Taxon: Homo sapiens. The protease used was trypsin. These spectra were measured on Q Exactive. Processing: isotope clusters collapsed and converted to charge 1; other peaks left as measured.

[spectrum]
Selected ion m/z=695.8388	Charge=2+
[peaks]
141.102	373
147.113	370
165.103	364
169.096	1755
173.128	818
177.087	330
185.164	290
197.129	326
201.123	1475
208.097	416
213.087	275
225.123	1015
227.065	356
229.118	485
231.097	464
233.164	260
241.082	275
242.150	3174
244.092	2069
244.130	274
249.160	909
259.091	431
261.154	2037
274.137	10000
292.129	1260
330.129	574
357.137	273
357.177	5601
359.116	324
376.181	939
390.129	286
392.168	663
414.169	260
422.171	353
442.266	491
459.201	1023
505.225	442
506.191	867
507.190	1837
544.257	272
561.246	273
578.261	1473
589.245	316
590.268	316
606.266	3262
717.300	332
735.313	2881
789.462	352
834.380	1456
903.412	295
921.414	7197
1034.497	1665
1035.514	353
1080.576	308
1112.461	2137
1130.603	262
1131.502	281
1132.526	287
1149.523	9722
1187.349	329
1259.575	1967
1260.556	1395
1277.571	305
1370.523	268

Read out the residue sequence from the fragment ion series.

For precursor m/z 695.8388 and charge 2+: neutral mass 1389.663 Da.

In the y series, reading runs from the C-terminus and begins at water plus a proton (19.018):
y1 147.113: +128.095 = K
y2 261.154: +114.041 = N
y3 376.181: +115.027 = D
y4 505.225: +129.044 = E
y5 606.266: +101.041 = T
y6 735.313: +129.047 = E
y7 834.380: +99.067 = V
y8 921.414: +87.034 = S
y9 1034.497: +113.083 = L/I
y10 1149.523: +115.026 = D
y11 1277.571: +128.048 = Q
Whole peptide (MH+) minus the last y ion: 113.10 = L/I

b series, reading in from the N-terminus, initial value a proton (1.007):
b2 242.150: +241.143 = a gap that fits L/I + Q (order open)
b3 357.177: +115.027 = D

With a calculated mass of 1389.662 Da, IQDISVETEDNK is the matched peptide. The steps do not tell L from I, so the letters chosen there are not shown by the ladders.

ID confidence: 99%
Peaks accounted for:
ion	m/z
y1	147.113
internal IS-CO	173.128
internal IS	201.123
internal ET-H2O	213.087
b2-NH3	225.123
internal DI	229.118
internal ET	231.097
b2	242.150
internal QD	244.092
y2-NH3	244.130
y2	261.154
b3	357.177
internal EDN	359.116
y3	376.181
y4	505.225
y5-NH3	589.245
y5	606.266
y6-H2O	717.300
y6	735.313
y7	834.380
y8-H2O	903.412
y8	921.414
y9	1034.497
y10-H2O	1131.502
y10	1149.523
y11-H2O	1259.575
y11-NH3	1260.556
y11	1277.571